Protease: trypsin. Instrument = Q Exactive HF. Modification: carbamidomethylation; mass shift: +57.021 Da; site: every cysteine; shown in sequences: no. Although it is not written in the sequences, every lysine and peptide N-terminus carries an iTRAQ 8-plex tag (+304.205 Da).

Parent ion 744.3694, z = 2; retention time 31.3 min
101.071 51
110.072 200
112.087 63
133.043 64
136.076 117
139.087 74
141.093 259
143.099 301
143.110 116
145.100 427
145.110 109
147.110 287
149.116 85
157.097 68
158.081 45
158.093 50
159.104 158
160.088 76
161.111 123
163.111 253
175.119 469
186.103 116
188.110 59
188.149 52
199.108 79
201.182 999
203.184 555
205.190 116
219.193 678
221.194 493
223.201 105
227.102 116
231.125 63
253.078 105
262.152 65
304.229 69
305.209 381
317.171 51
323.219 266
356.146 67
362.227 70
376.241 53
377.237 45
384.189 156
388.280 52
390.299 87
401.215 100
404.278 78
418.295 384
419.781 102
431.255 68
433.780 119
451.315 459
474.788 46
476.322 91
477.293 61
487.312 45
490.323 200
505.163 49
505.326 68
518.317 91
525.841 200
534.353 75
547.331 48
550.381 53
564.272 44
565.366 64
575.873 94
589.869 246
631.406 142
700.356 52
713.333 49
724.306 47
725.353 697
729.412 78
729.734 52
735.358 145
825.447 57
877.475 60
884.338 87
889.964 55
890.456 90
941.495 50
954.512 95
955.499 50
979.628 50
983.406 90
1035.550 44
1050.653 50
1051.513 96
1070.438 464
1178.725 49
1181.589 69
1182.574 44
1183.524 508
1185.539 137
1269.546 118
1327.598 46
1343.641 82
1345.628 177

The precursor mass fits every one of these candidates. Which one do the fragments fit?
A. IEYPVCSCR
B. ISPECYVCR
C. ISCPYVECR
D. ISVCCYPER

Answer: D
Matching the b and y ions to the spectrum gives 4 for A, 5 for B, 5 for C and 9 for D.

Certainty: 99%
Explained peaks: 112.087 (imm. R-NH3), 133.043 (imm. C(cam)), 136.076 (imm. Y), 158.093 (y1-NH3), 175.119 (y1), 384.189 (y3-NH3), 390.299 (a1), 401.215 (y3), 418.295 (b1), 487.312 (b2-H2O), 505.326 (b2), 564.272 (y4), 724.306 (y5), 735.358 (parent-H2O++), 884.338 (y6), 983.406 (y7), 1070.438 (y8)